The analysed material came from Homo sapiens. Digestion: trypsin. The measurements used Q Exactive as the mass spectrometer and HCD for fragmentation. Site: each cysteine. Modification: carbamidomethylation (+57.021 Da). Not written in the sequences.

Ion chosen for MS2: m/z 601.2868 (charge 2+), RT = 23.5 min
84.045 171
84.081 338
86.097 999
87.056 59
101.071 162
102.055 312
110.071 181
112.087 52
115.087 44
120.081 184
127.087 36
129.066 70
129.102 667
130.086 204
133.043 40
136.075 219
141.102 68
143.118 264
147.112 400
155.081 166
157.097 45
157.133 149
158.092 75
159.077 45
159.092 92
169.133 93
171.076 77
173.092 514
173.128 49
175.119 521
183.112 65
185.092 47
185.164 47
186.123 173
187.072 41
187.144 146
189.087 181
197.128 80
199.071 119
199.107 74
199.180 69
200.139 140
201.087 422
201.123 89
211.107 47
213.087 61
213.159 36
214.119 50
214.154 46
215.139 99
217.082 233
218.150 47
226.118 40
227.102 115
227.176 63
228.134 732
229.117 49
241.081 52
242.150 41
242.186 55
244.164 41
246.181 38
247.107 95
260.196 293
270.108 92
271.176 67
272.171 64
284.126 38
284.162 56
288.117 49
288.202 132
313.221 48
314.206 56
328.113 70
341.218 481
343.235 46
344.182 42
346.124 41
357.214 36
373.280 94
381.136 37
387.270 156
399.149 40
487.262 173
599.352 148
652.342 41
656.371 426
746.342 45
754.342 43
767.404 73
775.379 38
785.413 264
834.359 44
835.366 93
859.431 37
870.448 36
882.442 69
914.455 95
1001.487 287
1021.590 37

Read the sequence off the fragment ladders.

The precursor at m/z 601.2868, charge 2+, has a neutral mass of 1200.559 Da.

From the C-terminus, the y series, with water plus one proton (19.018) as its origin:
y1 175.119: +156.101 = R
y2 288.202: +113.083 = L/I
y3 387.270: +99.068 = V
y5 599.352: +212.082 = a gap consistent with D + P
y6 656.371: +57.019 = G
y7 785.413: +129.042 = E
y8 914.455: +129.042 = E
y9 1001.487: +87.032 = S
The gap from the last y ion to the whole peptide (MH+) is 200.08, which corresponds to a gap consistent with A + E

Beginning at a proton (1.007), read the b ions from the N-terminus:
b2 201.087: +200.080 = a gap consistent with A + E
b3 288.117: +87.030 = S

From these steps alone: <gap 200.080>SEEG<gap 212.082>VLR. Any L could be I.

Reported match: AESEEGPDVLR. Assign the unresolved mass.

AE accounts for the 200.080 gap (calc. 200.080).
PD accounts for the 212.082 gap (calc. 212.080).
Peptide mass: 1200.562 Da (calculated).

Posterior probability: 99%
Fragment assignments:
| m/z | ion |
|---|---|
| 84.045 | imm. E-H2O |
| 86.097 | imm. L/I |
| 102.055 | imm. E |
| 112.087 | imm. R-NH3 |
| 158.092 | y1-NH3 |
| 173.092 | a2 |
| 175.119 | y1 |
| 201.087 | b2 |
| 270.108 | b3-H2O |
| 271.176 | y2-NH3 |
| 284.126 | EGP internal |
| 288.117 | b3 |
| 288.202 | y2 |
| 328.113 | ESE-H2O internal |
| 346.124 | ESE internal |
| 387.270 | y3 |
| 399.149 | b4-H2O |
| 599.352 | y5 |
| 656.371 | y6 |
| 767.404 | y7-H2O |
| 785.413 | y7 |
| 914.455 | y8 |
| 1001.487 | y9 |